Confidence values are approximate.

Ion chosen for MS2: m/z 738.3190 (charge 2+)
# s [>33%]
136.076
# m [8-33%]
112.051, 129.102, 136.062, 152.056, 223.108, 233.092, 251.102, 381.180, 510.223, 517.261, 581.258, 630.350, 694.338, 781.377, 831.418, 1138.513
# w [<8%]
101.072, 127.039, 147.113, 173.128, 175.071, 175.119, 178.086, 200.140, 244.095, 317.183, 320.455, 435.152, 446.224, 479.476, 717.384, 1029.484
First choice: YSSDQNSLAESM(+15.99)K [99%]
Modified residues: oxidation on M12; Molecular formula: C59H94N16O26S; Calculated mass: 1474.6246 Da; Explained intensity: 78%; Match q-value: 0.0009; Taxon: Drosophila melanogaster; Order not shown by the fragments: Y1-S2, D4-N6, S11-M12
Peak assignments:
136.076: Y immonium
223.108: a2
381.180: y3
581.258: y5
251.102: b2
517.261: y5-CH4SO
510.223: y4
129.102: y1-H2O
630.350: y6-CH4SO
233.092: b2-H2O
694.338: y6
831.418: y8-CH4SO
1138.513: y10
781.377: y7
244.095: int. DQ
147.113: y1
101.072: Q immonium
446.224: y4-CH4SO
317.183: y3-CH4SO
435.152: b4-H2O
175.071: int. SS

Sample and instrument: The sample derives from Drosophila melanogaster. Digest: trypsin. Mass spectrometer: Q Exactive. Fragmentation method: HCD.